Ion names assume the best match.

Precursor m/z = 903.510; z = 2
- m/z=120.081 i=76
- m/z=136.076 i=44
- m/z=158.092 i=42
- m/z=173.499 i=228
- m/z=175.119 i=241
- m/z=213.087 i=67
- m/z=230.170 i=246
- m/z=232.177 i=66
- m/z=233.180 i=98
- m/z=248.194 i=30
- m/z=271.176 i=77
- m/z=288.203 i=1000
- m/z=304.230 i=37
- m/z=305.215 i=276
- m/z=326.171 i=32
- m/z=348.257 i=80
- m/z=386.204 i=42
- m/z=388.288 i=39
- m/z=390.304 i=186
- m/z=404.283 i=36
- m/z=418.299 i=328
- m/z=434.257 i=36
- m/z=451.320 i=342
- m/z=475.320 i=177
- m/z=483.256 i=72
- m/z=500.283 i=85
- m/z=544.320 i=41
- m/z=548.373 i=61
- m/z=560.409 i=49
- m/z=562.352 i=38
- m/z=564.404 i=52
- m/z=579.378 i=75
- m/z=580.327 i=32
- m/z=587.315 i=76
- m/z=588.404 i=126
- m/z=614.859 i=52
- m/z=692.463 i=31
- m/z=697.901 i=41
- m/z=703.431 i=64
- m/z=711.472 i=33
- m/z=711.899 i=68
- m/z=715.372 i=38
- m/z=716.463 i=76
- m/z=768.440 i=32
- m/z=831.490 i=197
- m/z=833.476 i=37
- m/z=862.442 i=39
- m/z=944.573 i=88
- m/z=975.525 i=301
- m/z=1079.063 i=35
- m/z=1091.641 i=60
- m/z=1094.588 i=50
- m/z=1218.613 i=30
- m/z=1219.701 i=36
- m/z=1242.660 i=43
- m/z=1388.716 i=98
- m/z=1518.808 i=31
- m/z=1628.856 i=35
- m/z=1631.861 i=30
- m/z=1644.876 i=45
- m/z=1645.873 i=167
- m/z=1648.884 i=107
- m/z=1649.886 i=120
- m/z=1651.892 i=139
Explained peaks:
* 175.119 = y1+
* 288.203 = y2+
* 500.283 = y4+
* 587.315 = y5+
* 715.372 = y6+
* 862.442 = y7+
* 975.525 = y8+
* 1218.613 = y10+
* 1388.716 = y12+
* 418.299 = b1+
* 475.320 = b2+
* 588.404 = b3+
* 716.463 = b4+
* 831.490 = b5+
* 944.573 = b6+
* 1091.641 = b7+
* 1219.701 = b8+
* 1518.808 = b11+
* 158.092 = y1-NH3+
* 271.176 = y2-NH3+
* 386.204 = y3-NH3+
* 483.256 = y4-NH3+
* 390.304 = a1+
* 560.409 = a3+
* 213.087 = int PD
* 326.171 = int PDL
* 120.081 = imm. F
* 305.215 = cleaved tag
Possible peptides:
1) [TMTpro]-LGLQDLFQSPDLR | very high, 99%
Chemical formula: C75[13C]7H133N19[15N]2O24
Calculated mass: 1805.0008 Da
Cleavages seen: 11 of 12
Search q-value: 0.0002
Protein: Serpin family F member 2 (Serpinf2, A0A8I6AQI7)
Location: 424-436
Taxon: Rattus norvegicus
Measured neutral mass: 1805.005 Da
Stretches of unproven order: P10-D11

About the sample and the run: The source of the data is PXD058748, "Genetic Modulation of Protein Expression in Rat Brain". Species of origin: Rattus norvegicus. Sample conditions: material: whole brain. Digested with trypsin. Instrument and fragmentation method: Orbitrap Fusion, HCD.